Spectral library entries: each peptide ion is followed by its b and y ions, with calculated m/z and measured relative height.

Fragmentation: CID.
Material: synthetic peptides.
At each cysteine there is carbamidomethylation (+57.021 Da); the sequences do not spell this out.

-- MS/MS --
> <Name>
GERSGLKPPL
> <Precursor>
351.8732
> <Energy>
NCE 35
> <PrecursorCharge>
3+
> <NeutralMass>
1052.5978
1) 132.102=9 [y1]
2) 187.071=6 [b2]
3) 229.155=3 [y2]
4) 244.117=6 [b5++]
5) 284.197=9 [y5++]
6) 300.659=18 [b6++]
7) 326.207=12 [y3]
8) 343.172=18 [b3]
9) 413.233=38 [b8++]
10) 430.204=6 [b4]
11) 434.274=44 [y8++]
12) 454.302=38 [y4]
13) 461.759=100 [b9++]
14) 487.226=6 [b5]
15) 498.795=3 [y9++]
16) 567.386=6 [y5]
17) 600.310=9 [b6]

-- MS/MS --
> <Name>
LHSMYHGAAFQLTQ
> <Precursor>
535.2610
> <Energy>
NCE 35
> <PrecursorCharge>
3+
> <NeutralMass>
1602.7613
1) 248.124=12 [y2]
2) 251.150=6 [b2]
3) 361.208=3 [y3]
4) 385.176=4 [b6++]
5) 449.205=3 [b8++]
6) 484.724=3 [b9++]
7) 486.749=25 [y9++]
8) 558.258=3 [b10++]
9) 622.287=15 [b11++]
10) 678.830=75 [b12++]
11) 707.372=3 [y6]
12) 729.353=100 [b13++]

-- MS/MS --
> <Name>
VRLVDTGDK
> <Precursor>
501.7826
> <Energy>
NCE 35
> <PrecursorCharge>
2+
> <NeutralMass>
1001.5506
1) 147.113=3 [y1]
2) 262.140=4 [y2]
3) 319.161=4 [y3]
4) 369.261=3 [b3]
5) 371.216=2 [b7++]
6) 420.209=98 [y4]
7) 468.329=6 [b4]
8) 535.236=3 [y5]
9) 583.356=100 [b5]
10) 634.304=1 [y6]
11) 684.404=4 [b6]
12) 741.425=5 [b7]
13) 747.388=1 [y7]
14) 856.452=21 [b8]

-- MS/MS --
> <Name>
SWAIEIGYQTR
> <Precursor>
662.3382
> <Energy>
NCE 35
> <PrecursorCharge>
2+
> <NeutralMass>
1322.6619
1) 274.119=18 [b2]
2) 276.167=8 [y2]
3) 345.156=27 [b3]
4) 404.225=17 [y3]
5) 458.240=19 [b4]
6) 525.783=3 [y9++]
7) 567.289=38 [y4]
8) 587.282=28 [b5]
9) 618.822=2 [y10++]
10) 624.310=100 [y5]
11) 700.366=38 [b6]
12) 737.394=46 [y6]
13) 757.388=23 [b7]
14) 866.437=69 [y7]
15) 920.451=15 [b8]
16) 979.521=26 [y8]
17) 1048.510=13 [b9]
18) 1050.558=32 [y9]
19) 1149.557=9 [b10]

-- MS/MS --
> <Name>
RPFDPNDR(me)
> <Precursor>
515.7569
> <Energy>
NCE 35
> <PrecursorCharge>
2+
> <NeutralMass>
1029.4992
1) 189.135=100 [y1]
2) 254.161=20 [b2]
3) 258.632=1 [b4++]
4) 304.162=7 [y2]
5) 315.646=1 [y5++]
6) 401.230=32 [b3]
7) 418.204=17 [y3]
8) 421.693=4 [b7++]
9) 437.706=13 [y7++]
10) 613.309=4 [b5]
11) 630.284=11 [y5]
12) 727.352=4 [b6]
13) 777.353=18 [y6]
14) 842.379=100 [b7]
15) 874.405=35 [y7]

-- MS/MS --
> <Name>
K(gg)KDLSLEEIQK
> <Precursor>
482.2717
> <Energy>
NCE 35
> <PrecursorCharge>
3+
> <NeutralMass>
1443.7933
1) 147.113=5 [y1]
2) 259.153=2 [y4++]
3) 275.171=5 [y2]
4) 300.179=5 [b4++]
5) 323.674=2 [y5++]
6) 343.695=19 [b5++]
7) 371.240=12 [b2]
8) 380.216=34 [y6++]
9) 388.255=14 [y3]
10) 400.237=58 [b6++]
11) 423.732=8 [y7++]
12) 464.759=37 [b7++]
13) 486.267=1 [b3]
14) 517.298=48 [y4]
15) 529.280=21 [b8++]
16) 537.787=4 [y9++]
17) 585.822=17 [b9++]
18) 599.351=27 [b4]
19) 601.835=2 [y10++]
20) 646.341=100 [y5]
21) 649.851=25 [b10++]
22) 686.383=30 [b5]
23) 759.425=29 [y6]
24) 799.467=9 [b6]
25) 846.457=7 [y7]
26) 928.510=2 [b7]
27) 1057.552=1 [b8]

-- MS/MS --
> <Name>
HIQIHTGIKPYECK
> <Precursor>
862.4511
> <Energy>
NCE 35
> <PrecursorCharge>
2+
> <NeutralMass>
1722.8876
1) 251.150=5 [b2]
2) 307.143=15 [y2]
3) 379.209=9 [b3]
4) 394.214=1 [b7++]
5) 436.186=2 [y3]
6) 492.293=17 [b4]
7) 497.755=1 [y8++]
8) 548.279=2 [y9++]
9) 563.330=2 [b10++]
10) 599.249=4 [y4]
11) 616.808=14 [y10++]
12) 629.352=19 [b5]
13) 696.302=100 [y5]
14) 709.383=10 [b12++]
15) 730.399=17 [b6]
16) 737.380=10 [y12++]
17) 787.421=14 [b7]
18) 789.398=23 [b13++]
19) 793.922=10 [y13++]
20) 824.397=30 [y6]
21) 900.505=58 [b8]
22) 937.481=10 [y7]
23) 994.503=31 [y8]
24) 1028.600=63 [b9]
25) 1095.550=35 [y9]
26) 1232.609=33 [y10]
27) 1288.716=6 [b11]
28) 1345.693=23 [y11]
29) 1417.759=23 [b12]
30) 1473.752=20 [y12]
31) 1586.836=4 [y13]

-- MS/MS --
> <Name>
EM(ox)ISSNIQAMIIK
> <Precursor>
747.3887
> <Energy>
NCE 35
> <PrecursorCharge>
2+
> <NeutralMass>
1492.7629
1) 260.197=25 [y2]
2) 277.085=8 [b2]
3) 373.281=36 [y3]
4) 390.169=8 [b3]
5) 477.201=3 [b4]
6) 504.321=28 [y4]
7) 552.808=3 [y10++]
8) 564.233=2 [b5]
9) 575.359=43 [y5]
10) 609.350=21 [y11++]
11) 678.276=3 [b6]
12) 682.867=5 [y12++]
13) 703.417=81 [y6]
14) 791.360=7 [b7]
15) 816.501=34 [y7]
16) 919.419=4 [b8]
17) 930.544=40 [y8]
18) 990.456=5 [b9]
19) 1017.576=59 [y9]
20) 1104.608=100 [y10]
21) 1121.497=8 [b10]
22) 1217.692=49 [y11]
23) 1234.581=13 [b11]
24) 1347.665=6 [b12]

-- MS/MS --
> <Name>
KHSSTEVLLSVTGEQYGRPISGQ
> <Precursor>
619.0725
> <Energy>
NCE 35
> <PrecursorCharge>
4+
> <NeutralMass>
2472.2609
1) 204.098=5 [y2]
2) 291.130=13 [y3]
3) 353.193=1 [b3]
4) 357.698=3 [y7++]
5) 385.196=3 [b7++]
6) 428.238=4 [b12+++]
7) 439.230=14 [y8++]
8) 440.225=2 [b4]
9) 441.738=17 [b8++]
10) 490.260=13 [b14+++]
11) 498.280=46 [b9++]
12) 501.267=44 [y5]
13) 503.259=14 [y9++]
14) 532.946=18 [b15+++]
15) 541.796=20 [b10++]
16) 567.781=5 [y10++]
17) 587.300=32 [b16+++]
18) 591.330=42 [b11++]
19) 596.291=39 [y11++]
20) 606.307=5 [b17+++]
21) 641.854=84 [b12++]
22) 646.815=37 [y12++]
23) 657.368=7 [y6]
24) 658.341=72 [b18+++]
25) 670.315=21 [b6]
26) 690.692=3 [b19+++]
27) 696.349=17 [y13++]
28) 714.389=58 [y7]
29) 728.387=34 [b20+++]
30) 734.886=36 [b14++]
31) 739.865=26 [y14++]
32) 757.397=16 [b21+++]
33) 769.384=5 [b7]
34) 776.405=17 [b22+++]
35) 782.396=3 [y22+++]
36) 796.407=10 [y15++]
37) 798.915=100 [b15++]
38) 852.949=1 [y16++]
39) 877.453=29 [y8]
40) 880.447=20 [b16++]
41) 882.468=7 [b8]
42) 902.484=1 [y17++]
43) 908.957=11 [b17++]
44) 987.008=62 [b18++]
45) 995.552=2 [b9]
46) 1005.511=2 [y9]
47) 1035.534=1 [b19++]
48) 1082.584=1 [b10]
49) 1092.076=2 [b20++]

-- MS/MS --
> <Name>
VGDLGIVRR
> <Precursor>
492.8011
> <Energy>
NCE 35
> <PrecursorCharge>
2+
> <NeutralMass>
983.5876
1) 175.119=6 [y1]
2) 272.124=6 [b3]
3) 300.701=3 [y5++]
4) 357.243=100 [y6++]
5) 414.756=8 [y7++]
6) 430.288=3 [y3]
7) 442.230=2 [b5]
8) 443.267=4 [y8++]
9) 555.314=1 [b6]
10) 600.394=3 [y5]
11) 810.483=6 [b8]
12) 828.505=3 [y7]

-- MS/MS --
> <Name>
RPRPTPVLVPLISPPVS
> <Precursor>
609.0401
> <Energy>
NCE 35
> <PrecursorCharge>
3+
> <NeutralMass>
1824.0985
1) 302.171=2 [y3]
2) 399.224=48 [y4]
3) 459.288=3 [b8++]
4) 486.256=33 [y5]
5) 508.822=23 [b9++]
6) 670.432=66 [b12++]
7) 705.415=17 [b6]
8) 713.948=100 [b13++]
9) 809.477=6 [y8]
10) 860.535=25 [b16++]

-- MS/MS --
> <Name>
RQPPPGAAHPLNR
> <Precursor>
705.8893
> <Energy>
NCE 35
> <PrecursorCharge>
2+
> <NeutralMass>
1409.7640
1) 285.167=23 [b2]
2) 289.162=2 [y2]
3) 354.201=2 [y6++]
4) 382.220=11 [b3]
5) 456.744=7 [b9++]
6) 466.757=2 [y9++]
7) 499.299=23 [y4]
8) 505.270=8 [b10++]
9) 515.283=15 [y10++]
10) 561.812=16 [b11++]
11) 563.809=18 [y11++]
12) 618.833=17 [b12++]
13) 627.839=17 [y12++]
14) 633.347=9 [b6]
15) 636.358=7 [y5]
16) 775.421=15 [b8]
17) 778.432=3 [y7]
18) 835.453=5 [y8]
19) 912.480=45 [b9]
20) 932.506=8 [y9]
21) 1029.559=41 [y10]
22) 1122.617=4 [b11]
23) 1126.612=100 [y11]
24) 1236.660=27 [b12]
25) 1254.670=36 [y12]